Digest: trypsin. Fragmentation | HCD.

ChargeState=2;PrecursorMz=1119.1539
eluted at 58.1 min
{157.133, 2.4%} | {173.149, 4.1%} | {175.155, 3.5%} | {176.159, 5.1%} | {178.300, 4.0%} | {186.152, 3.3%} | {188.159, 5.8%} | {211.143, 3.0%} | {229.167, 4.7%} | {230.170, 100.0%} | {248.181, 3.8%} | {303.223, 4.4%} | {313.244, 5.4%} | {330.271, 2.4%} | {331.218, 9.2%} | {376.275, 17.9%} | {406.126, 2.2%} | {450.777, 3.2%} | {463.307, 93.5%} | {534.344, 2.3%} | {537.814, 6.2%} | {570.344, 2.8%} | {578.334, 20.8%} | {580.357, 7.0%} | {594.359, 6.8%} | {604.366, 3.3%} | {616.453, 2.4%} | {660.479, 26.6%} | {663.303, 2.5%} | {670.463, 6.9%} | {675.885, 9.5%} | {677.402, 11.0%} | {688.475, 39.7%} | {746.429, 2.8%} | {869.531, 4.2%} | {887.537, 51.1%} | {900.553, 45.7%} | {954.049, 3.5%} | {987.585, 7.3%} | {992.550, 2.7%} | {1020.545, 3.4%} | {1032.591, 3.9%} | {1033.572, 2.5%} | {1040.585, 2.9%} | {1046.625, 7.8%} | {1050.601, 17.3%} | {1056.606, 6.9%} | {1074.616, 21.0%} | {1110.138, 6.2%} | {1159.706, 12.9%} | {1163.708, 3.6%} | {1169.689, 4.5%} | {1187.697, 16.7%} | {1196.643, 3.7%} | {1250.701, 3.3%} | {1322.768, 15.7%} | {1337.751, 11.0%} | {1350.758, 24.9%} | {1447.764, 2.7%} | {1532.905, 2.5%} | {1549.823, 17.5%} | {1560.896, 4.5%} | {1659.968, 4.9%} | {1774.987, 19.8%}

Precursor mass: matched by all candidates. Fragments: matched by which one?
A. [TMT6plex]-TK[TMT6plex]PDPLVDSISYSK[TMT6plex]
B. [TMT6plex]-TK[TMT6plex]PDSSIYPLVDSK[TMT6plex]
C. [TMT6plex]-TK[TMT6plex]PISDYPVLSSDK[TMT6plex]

B

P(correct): 0.99
Peak labels: internal PL at 211.143 | intact tag at 230.170 | a1 at 303.223 | b1 at 331.218 | y1 at 376.275 | y2 at 463.307 | internal K[TMT6plex]PD at 570.344 | y3 at 578.334 | b7++ at 594.359 | a2 at 660.479 | b2-H2O at 670.463 | b8++ at 675.885 | y4 at 677.402 | b2 at 688.475 | y6-H2O at 869.531 | y6 at 887.537 | b4 at 900.553 | y13++ at 954.049 | b5 at 987.585 | y7-H2O at 1032.591 | y7-NH3 at 1033.572 | a6 at 1046.625 | y7 at 1050.601 | b6-H2O at 1056.606 | b6 at 1074.616 | parent-H2O++ at 1110.138 | a7 at 1159.706 | b7-H2O at 1169.689 | b7 at 1187.697 | a8 at 1322.768 | y10 at 1337.751 | b8 at 1350.758 | a10 at 1532.905 | y12 at 1549.823 | b10 at 1560.896 | b11 at 1659.968 | b12 at 1774.987